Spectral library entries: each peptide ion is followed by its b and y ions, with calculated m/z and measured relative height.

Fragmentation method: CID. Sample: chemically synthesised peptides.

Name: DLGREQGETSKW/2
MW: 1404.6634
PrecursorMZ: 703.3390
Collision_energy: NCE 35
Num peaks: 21
333.192 70 y2
420.224 40 y3
442.241 40 b4
443.207 20 b8++
493.731 10 b9++
521.272 90 y4
537.247 10 b10++
560.773 20 y9++
571.283 110 b5
589.283 110 y10++
601.294 130 b11++
645.826 999 y11++
650.314 20 y5
756.363 60 b7
835.394 20 y7
885.406 450 b8
964.437 20 y8
986.454 310 b9
1073.486 519 b10
1177.560 20 y10
1201.581 150 b11

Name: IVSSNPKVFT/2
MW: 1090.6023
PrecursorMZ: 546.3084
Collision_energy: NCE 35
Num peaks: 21
213.160 220 b2
267.134 180 y2
300.192 90 b3
366.202 30 y3
387.224 30 b4
396.716 20 y7++
413.245 90 b8++
440.232 60 y8++
486.779 410 b9++
489.766 230 y9++
494.297 60 y4
501.267 280 b5
591.350 400 y5
598.320 10 b6
705.393 180 y6
726.414 70 b7
792.425 80 y7
825.483 260 b8
879.457 999 y8
972.551 310 b9
978.525 20 y9

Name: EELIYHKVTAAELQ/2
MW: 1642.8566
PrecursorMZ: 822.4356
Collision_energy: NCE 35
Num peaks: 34
259.092 20 b2
260.160 80 y2
372.177 80 b3
389.203 50 y3
457.243 20 b7++
460.240 40 y4
485.261 60 b4
506.777 20 b8++
531.277 40 y5
557.301 10 b9++
580.309 30 y10++
592.819 20 b10++
628.338 50 b11++
632.325 70 y6
636.851 40 y11++
648.324 50 b5
692.859 160 b12++
693.393 260 y12++
731.393 150 y7
749.401 999 b13++
757.914 50 y13++
785.383 130 b6
859.488 110 y8
913.478 60 b7
996.547 210 y9
1012.546 130 b8
1113.594 90 b9
1159.611 220 y10
1184.631 110 b10
1255.668 190 b11
1272.695 50 y11
1384.711 120 b12
1385.779 130 y12
1497.795 70 b13

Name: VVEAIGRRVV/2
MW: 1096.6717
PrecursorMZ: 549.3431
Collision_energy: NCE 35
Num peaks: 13
199.144 30 b2
328.187 20 b3
373.256 20 y3
385.753 220 y7++
399.224 30 b4
441.269 100 b8++
450.275 170 y8++
490.804 80 b9++
499.809 999 y9++
512.308 30 b5
569.329 100 b6
725.430 20 b7
881.532 20 b8

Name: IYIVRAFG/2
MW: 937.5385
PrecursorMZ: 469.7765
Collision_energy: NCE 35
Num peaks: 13
223.108 20 y2
277.155 470 b2
331.703 30 y6++
390.239 130 b3
413.235 50 y7++
432.261 170 b7++
450.246 70 y4
489.307 20 b4
549.314 290 y5
645.408 20 b5
662.398 999 y6
716.445 40 b6
825.462 70 y7

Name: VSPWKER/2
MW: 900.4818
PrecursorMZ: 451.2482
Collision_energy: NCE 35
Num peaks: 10
175.119 20 y1
187.108 40 b2
284.160 20 b3
304.162 20 y2
358.198 999 y5++
401.714 170 y6++
432.257 50 y3
618.336 40 y4
715.389 180 y5
727.377 10 b6

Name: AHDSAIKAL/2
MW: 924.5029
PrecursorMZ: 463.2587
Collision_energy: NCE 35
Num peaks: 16
203.139 253 y2
209.103 745 b2
324.130 313 b3
331.234 239 y3
362.193 209 b7++
397.711 999 b8++
411.162 75 b4
427.740 477 y8++
444.318 104 y4
482.199 164 b5
515.355 75 y5
595.283 745 b6
602.387 298 y6
717.414 939 y7
723.378 492 b7
794.416 60 b8

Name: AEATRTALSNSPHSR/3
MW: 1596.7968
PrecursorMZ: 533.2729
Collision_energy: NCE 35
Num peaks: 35
175.119 23 y1
200.109 46 y3++
201.087 244 b2
248.635 174 y4++
262.151 81 y2
272.124 58 b3
292.151 70 y5++
349.172 81 y6++
351.182 35 b7++
373.172 12 b4
392.688 186 y7++
399.210 174 y3
407.725 93 b8++
449.230 70 y8++
451.241 58 b9++
484.749 12 y9++
496.263 941 y4
508.262 46 b10++
551.778 139 b11++
583.295 267 y5
613.323 46 y11++
630.321 116 b6
663.847 232 y12++
668.834 116 b13++
697.338 232 y6
699.366 999 y13++
701.358 256 b7
712.350 35 b14++
763.887 128 y14++
784.370 267 y7
814.442 290 b8
897.454 35 y8
901.474 116 b9
1015.517 70 b10
1102.549 81 b11

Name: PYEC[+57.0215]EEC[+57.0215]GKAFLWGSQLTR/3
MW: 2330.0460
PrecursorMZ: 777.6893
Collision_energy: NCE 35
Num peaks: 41
261.123 99 b2
276.167 37 y2
302.674 12 y5++
389.251 62 y3
390.166 136 b3
424.225 74 y7++
517.309 160 y4
550.197 74 b4
554.301 25 y9++
577.218 25 b9++
589.819 62 y10++
604.341 247 y5
612.737 185 b10++
653.867 25 y11++
661.363 950 y6
679.239 222 b5
682.378 99 y12++
686.271 197 b11++
742.813 222 b12++
762.393 308 y13++
808.282 222 b6
826.914 99 y14++
835.853 259 b13++
847.442 999 y7
864.363 123 b14++
891.436 99 y15++
907.879 37 b15++
960.526 321 y8
968.312 160 b7
971.909 432 b16++
1025.334 111 b8
1028.451 99 b17++
1035.972 851 y17++
1078.974 49 b18++
1107.595 160 y9
1117.504 247 y18++
1153.429 74 b9
1178.632 74 y10
1224.466 37 b10
1371.534 37 b11
1484.618 25 b12

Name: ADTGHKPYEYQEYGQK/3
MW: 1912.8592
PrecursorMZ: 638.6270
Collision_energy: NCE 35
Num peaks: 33
275.171 62 y2
288.119 62 b3
332.193 156 y3
354.177 62 b7++
376.682 31 y6++
435.709 62 b8++
458.214 281 y7++
482.199 250 b5
495.256 531 y4
500.230 281 b9++
581.762 500 b10++
604.267 94 y9++
610.294 375 b6
624.299 999 y5
645.791 62 b11++
652.793 125 y10++
707.347 94 b7
710.312 437 b12++
716.841 624 y11++
752.357 531 y6
785.370 468 y12++
791.844 219 b13++
813.881 437 y13++
820.355 187 b14++
864.405 718 y14++
870.410 125 b8
884.384 437 b15++
915.421 562 y7
921.918 62 y15++
999.453 156 b9
1044.463 125 y8
1162.516 62 b10
1304.579 156 y10

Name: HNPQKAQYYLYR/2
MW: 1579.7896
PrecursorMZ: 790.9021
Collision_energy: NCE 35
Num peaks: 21
252.109 210 b2
338.182 20 y2
451.266 30 y3
477.220 10 b4
552.795 10 y8++
605.315 30 b5
614.330 40 y4
616.825 20 y9++
665.351 180 y10++
722.373 539 y11++
777.393 40 y5
905.452 70 y6
967.474 10 b8
976.489 190 y7
1104.584 80 y8
1130.538 20 b9
1232.642 20 y9
1243.622 20 b10
1329.695 999 y10
1406.685 20 b11
1443.738 20 y11

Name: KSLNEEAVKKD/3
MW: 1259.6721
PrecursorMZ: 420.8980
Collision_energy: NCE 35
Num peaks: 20
134.045 33 y1
245.155 33 y4++
262.140 33 y2
280.674 147 y5++
286.656 33 b5++
329.218 16 b3
345.195 147 y6++
386.695 33 b7++
390.235 82 y3
409.716 279 y7++
443.261 16 b4
466.738 65 y8++
489.303 98 y4
500.277 16 b9++
523.280 197 y9++
560.340 147 y5
564.325 131 b10++
566.796 999 y10++
572.304 164 b5
701.346 33 b6